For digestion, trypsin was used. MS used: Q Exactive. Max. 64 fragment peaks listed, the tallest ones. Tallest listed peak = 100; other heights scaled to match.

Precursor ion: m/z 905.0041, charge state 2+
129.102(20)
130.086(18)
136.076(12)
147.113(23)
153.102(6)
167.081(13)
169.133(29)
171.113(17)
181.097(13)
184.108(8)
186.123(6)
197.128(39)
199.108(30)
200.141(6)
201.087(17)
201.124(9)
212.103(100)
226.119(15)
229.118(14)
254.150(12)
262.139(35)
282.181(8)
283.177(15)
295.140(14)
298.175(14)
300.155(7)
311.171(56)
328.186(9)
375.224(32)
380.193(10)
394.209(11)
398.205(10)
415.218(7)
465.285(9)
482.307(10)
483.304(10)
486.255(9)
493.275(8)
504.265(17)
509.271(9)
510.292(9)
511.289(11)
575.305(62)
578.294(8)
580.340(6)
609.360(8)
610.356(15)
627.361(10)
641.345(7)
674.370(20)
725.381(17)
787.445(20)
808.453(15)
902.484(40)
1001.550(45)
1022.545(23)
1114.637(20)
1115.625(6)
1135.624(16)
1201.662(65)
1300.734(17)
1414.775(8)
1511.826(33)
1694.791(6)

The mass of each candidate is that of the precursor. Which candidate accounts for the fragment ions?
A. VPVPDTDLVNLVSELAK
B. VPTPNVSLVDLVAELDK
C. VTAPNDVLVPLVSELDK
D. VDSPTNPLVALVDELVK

Candidate B, VPTPNVSLVDLVAELDK. Tally of matched b and y ions: 2 for A, 20 for B, 5 for C and 1 for D.

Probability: 0.99
Assigned peaks: [(129.102, "y1-H2O"), (130.086, "y1-NH3"), (147.113, "y1"), (169.133, "a2"), (171.113, "VA internal"), (181.097, "PT-H2O internal"), (184.108, "PN-CO internal"), (197.128, "b2"), (199.108, "PT internal"), (201.087, "AE internal"), (201.124, "SL internal"), (212.103, "PN internal"), (229.118, "DL internal"), (262.139, "y2"), (298.175, "b3"), (300.155, "VAE internal"), (311.171, "PNV internal"), (328.186, "LVD internal"), (375.224, "y3"), (398.205, "PNVS internal"), (415.218, "SLVD internal"), (486.255, "y4-H2O"), (504.265, "y4"), (509.271, "b5"), (511.289, "PNVSL internal"), (575.305, "y5"), (610.356, "PNVSLV internal"), (674.370, "y6"), (787.445, "y7"), (808.453, "b8"), (902.484, "y8"), (1001.550, "y9"), (1022.545, "b10"), (1114.637, "y10"), (1135.624, "b11"), (1201.662, "y11"), (1300.734, "y12"), (1414.775, "y13"), (1511.826, "y14")]